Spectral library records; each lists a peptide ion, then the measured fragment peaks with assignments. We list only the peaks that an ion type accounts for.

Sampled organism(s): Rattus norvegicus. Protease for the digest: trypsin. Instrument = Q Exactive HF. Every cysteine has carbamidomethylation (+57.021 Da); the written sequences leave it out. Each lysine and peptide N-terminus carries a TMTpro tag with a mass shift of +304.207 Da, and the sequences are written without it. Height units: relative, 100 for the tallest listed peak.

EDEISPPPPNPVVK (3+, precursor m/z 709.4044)
860.431 | 100.0 = b5-H2O
1054.657 | 93.0 = y7
878.442 | 69.1 = b5
746.509 | 69.0 = y4
678.326 | 60.1 = b3
550.388 | 37.6 = y2
451.320 | 36.7 = y1
957.605 | 32.9 = y6
791.410 | 32.1 = b4
1151.709 | 32.0 = y8
1248.763 | 30.8 = y9
549.284 | 19.3 = b2
309.156 | 12.3 = int(PPN)
169.133 | 9.6 = int(PV-CO)
763.415 | 9.5 = a4
406.208 | 8.7 = int(PPPN)
650.331 | 8.6 = a3
649.456 | 8.5 = y3
850.447 | 8.4 = a5
212.103 | 7.8 = int(PN)
975.495 | 7.5 = b6
195.113 | 7.5 = int(PP)
305.214 | 7.2 = tag ion
197.128 | 7.2 = int(PV)
434.257 | 7.1 = b1
957.485 | 5.4 = b6-H2O
167.118 | 4.8 = int(PP-CO)
773.399 | 3.8 = b4-H2O
604.345 | 3.5 = int(PPNPVV)
1037.632 | 2.9 = y7-NH3
408.224 | 2.8 = int(PNPV)
Confidence: 99%